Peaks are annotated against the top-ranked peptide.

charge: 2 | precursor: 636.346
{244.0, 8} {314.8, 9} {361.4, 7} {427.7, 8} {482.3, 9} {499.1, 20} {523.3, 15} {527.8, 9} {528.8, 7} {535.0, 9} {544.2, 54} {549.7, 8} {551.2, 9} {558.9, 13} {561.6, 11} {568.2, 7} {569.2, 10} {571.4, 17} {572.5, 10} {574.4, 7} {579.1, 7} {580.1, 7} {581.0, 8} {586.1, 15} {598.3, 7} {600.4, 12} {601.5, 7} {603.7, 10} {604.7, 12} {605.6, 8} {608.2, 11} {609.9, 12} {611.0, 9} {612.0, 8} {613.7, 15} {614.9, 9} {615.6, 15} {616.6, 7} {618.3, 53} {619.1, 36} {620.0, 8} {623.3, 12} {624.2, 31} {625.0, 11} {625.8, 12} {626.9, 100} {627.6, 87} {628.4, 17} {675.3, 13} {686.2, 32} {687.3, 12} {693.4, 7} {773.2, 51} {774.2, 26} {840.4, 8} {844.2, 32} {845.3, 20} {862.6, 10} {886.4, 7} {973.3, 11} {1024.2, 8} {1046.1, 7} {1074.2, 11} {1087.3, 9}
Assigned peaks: y_6 at 686.2, y_7 +S at 773.2, y_8 +A at 844.2, y_9 +E at 973.3, y_10^2+ +N at 544.2, b_5 at 499.1, b_6 +S at 586.1, b_6-H2O at 568.2, b_6-NH3 at 569.2, prec-H2O^2+ at 626.9, y_6 iso1 at 687.3, y_7 iso1 at 774.2, y_8 iso1 at 845.3
Candidate: ALNEASPDILTK
Reliability: 99%
Monoisotopic mass: 1270.6769 Da
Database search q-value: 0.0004
Protein match: FAD-binding domain-containing protein (KP509_31G037200, A0A8T2QXV4)
Protein positions: 71-82
Observed mass: 1270.677 Da
Order taken from the database: A1-L2, P7-K12

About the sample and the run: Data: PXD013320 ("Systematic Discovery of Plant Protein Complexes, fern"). This one is from Ceratopteris richardii. The sample: run type: fraction series; material: frond extract; extract: native extract, size exclusion chromatography. Protein digestion was performed with trypsin. Spectrometer: Orbitrap Fusion. Fragments were measured at unit resolution, so match them within 0.5 m/z.